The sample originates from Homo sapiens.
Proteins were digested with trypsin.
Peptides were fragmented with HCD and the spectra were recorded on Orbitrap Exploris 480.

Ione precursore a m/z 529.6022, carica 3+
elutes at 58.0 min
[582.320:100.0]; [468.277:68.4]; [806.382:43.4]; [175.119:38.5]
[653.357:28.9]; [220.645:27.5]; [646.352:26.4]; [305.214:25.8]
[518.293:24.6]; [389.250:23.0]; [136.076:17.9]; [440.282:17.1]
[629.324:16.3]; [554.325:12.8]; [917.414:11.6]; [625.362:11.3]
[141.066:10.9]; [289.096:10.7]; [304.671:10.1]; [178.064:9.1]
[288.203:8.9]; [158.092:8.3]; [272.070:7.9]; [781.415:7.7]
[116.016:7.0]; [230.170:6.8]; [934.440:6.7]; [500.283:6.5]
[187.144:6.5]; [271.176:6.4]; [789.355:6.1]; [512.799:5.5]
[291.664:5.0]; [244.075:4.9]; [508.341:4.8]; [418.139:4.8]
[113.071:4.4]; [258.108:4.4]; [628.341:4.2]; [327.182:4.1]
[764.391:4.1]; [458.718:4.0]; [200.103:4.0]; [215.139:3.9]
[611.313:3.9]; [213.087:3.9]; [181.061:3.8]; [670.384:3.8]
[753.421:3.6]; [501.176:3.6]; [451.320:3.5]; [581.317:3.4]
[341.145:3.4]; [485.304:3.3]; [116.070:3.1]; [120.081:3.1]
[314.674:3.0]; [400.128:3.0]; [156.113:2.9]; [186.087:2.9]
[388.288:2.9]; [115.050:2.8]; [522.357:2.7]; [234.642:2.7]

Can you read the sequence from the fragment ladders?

Precursor: m/z 529.6022; charge: 3+; neutral mass: 1585.785 Da.

y series, C-terminal end first, starting from the mass of water plus a proton (19.018):
y1 175.119: +156.101 = R
y2 288.203: +113.084 = L/I
y3 389.250: +101.047 = T
y4 518.293: +129.043 = E
y5 646.352: +128.059 = Q
y6 806.382: +160.030 = C(+57.02)
y7 934.440: +128.058 = Q
Mass difference, last y ion to MH+: 652.35 = a gap, left open

b series | from N-terminus | start H+ (1.007):
b1 468.277: +467.270 = Y with the terminal +304.21
b2 582.320: +114.043 = N
b3 653.357: +71.037 = A
b4 781.415: +128.058 = Q

With a calculated mass of 1585.784 Da, (tmtpro)-YNAQC(cam)QETIR is the matched peptide. The masses do not tell L from I, so that choice is not read from the ladders.

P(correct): 0.99
Fragment assignments: y1 at 175.12, y2 at 288.20, y3 at 389.25, y4 at 518.29, y5 at 646.35, y6 at 806.38, y7 at 934.44, b1 at 468.28, b2 at 582.32, b3 at 653.36, b4 at 781.42, y1-NH3 at 158.09, y2-NH3 at 271.18, y4-H2O at 500.28, y5-H2O at 628.34, y5-NH3 at 629.32, y5-H2O++ at 314.67, y6-NH3 at 789.36, y7-NH3 at 917.41, y7-H2O++ at 458.72, b4-NH3 at 764.39, a1 at 440.28, a2 at 554.33, a3 at 625.36, a4 at 753.42, int. NA at 186.09, int. TI-CO at 187.14, int. AQ at 200.10, int. TI at 215.14, int. QE at 258.11, int. QC(cam) at 289.10, int. C(cam)QE-H2O at 400.13, int. C(cam)QE at 418.14, immonium Y at 136.08, whole tag at 305.21